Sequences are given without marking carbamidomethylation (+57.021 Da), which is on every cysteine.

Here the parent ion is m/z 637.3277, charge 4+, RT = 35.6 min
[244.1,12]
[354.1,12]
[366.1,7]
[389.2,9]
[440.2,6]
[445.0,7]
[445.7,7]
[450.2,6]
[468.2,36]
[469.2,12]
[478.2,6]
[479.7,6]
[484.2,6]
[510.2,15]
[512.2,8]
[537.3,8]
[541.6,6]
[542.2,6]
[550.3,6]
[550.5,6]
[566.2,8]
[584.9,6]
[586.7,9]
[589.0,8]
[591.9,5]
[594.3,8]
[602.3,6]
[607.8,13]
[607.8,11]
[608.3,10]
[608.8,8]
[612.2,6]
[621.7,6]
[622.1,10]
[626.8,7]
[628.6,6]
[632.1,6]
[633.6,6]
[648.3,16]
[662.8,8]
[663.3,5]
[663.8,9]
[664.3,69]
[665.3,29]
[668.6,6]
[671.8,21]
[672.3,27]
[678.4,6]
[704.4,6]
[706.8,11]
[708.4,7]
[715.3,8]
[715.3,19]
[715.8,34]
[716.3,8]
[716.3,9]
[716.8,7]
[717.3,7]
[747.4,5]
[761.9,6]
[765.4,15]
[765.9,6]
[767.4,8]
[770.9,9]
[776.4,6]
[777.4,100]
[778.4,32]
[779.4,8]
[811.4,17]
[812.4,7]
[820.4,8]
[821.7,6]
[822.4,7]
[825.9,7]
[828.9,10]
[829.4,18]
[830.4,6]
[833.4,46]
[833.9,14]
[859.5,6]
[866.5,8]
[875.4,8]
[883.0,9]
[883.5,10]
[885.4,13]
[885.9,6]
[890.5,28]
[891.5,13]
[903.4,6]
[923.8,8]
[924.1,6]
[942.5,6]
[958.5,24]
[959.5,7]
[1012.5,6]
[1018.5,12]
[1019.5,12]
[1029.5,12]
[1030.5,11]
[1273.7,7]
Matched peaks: y6 (648.3); y7 +Y (811.4); y8 +F (958.5); y8²⁺ (479.7); y9 +A (1029.5); y12²⁺ +GGA (607.8); y13²⁺ +Q (672.3); y14²⁺ +S (715.8); y15²⁺ +V (765.4); y16²⁺ +Q (829.4); y17²⁺ +I (885.4); b3 +DTH (354.1); b4 +N (468.2); b6 +PV (664.3); b7 +I (777.4); b7²⁺ (389.2); b8 +I (890.5); b8²⁺ (445.7); b9 +Q (1018.5); y9-NH3 (1012.5); b4-H2O (450.2); y15³⁺ or b9²⁺ (510.2); b4 iso1 (469.2); b6 iso1 (665.3); b7 iso1 (778.4); y7 iso1 (812.4); b8 iso1 (891.5); y8 iso1 (959.5)
Leading candidate: DTHNPVIIQVSQGGAAFYCGKGVK, probability 99%
Precursor mass error: +2.7 ppm | Source protein: fructose-bisphosphate aldolase (alc, Q42729) | Precursor neutral mass: 2545.282 Da

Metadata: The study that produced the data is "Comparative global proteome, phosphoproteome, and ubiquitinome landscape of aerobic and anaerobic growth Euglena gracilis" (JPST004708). Sample from Euglena gracilis. Cleaved with trypsin. Expect fragment mass errors of up to 0.5 m/z.